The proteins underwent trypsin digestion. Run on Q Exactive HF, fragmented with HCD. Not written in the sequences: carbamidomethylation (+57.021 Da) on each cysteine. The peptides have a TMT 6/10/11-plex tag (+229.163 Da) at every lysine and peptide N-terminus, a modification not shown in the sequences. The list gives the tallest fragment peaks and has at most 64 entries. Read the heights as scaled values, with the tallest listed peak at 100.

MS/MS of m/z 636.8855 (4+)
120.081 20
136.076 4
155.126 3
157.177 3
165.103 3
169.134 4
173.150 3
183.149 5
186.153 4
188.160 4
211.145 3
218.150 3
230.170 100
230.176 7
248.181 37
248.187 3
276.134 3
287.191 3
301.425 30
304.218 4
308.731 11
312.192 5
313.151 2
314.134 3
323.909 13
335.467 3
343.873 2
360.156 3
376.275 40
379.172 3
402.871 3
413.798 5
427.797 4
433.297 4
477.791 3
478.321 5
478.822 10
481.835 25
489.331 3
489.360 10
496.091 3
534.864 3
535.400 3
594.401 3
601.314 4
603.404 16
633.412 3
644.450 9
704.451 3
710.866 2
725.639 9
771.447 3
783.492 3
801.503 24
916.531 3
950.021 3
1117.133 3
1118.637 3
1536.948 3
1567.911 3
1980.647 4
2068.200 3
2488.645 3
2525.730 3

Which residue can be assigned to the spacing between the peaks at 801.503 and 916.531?
Taking the difference yields 115.028, in agreement with aspartate (D), residue mass 115.027.

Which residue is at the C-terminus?
That is lysine (K).

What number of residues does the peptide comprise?
16 residues.

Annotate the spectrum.
120.081: imm(F) | 230.170: cleaved tag | 287.191: b1 | 312.192: int. PIT | 313.151: int. PTN | 314.134: int. DPT | 376.275: y1 | 427.797: b4(2+) | 478.321: b5(2+) | 489.360: y2 | 534.864: b6(2+) | 603.404: y3 | 644.450: b2 | 704.451: y4 | 783.492: y5-H2O | 801.503: y5 | 916.531: y6

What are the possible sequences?
GKPITIFQERDPTNIK, 99%